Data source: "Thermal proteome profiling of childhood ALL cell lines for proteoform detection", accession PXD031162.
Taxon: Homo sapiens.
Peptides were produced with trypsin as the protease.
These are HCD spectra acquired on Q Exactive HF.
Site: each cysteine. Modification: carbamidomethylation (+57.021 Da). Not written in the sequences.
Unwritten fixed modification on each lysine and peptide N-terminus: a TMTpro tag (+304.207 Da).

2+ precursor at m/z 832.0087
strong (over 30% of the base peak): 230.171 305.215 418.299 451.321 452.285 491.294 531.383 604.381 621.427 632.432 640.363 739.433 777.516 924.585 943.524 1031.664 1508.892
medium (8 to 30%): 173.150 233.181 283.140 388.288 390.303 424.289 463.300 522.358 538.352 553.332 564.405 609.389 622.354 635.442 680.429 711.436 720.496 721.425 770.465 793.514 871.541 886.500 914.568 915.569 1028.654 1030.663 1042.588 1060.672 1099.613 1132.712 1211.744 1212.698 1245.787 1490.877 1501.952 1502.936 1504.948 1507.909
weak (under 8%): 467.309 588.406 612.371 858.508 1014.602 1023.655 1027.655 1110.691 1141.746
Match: FTSVFGVGLK
Confidence in the match: 0.99
Modified residues: only the fixed ones
Calculated mass: 1662.0002 Da
Precursor mass error: +1.6 ppm
Explained intensity: 46%
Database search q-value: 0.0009
Organism: Homo sapiens
Measured neutral mass: 1662.003 Da
Specificity: one end was not made by the enzyme
Residues the ladder does not order: none
What each peak is: 451.32 (y1+), 564.41 (y2+), 621.43 (y3+), 720.50 (y4+), 777.52 (y5+), 924.59 (y6+), 1023.66 (y7+), 1110.69 (y8+), 1211.74 (y9+), 452.29 (b1+), 553.33 (b2+), 640.36 (b3+), 739.43 (b4+), 886.50 (b5+), 943.52 (b6+), 1042.59 (b7+), 1099.61 (b8+), 1212.70 (b9+), 622.35 (b3-H2O+), 721.43 (b4-H2O+), 424.29 (a1+), 612.37 (a3+), 711.44 (a4+), 858.51 (a5+), 1014.60 (a7+), 305.22 (whole tag)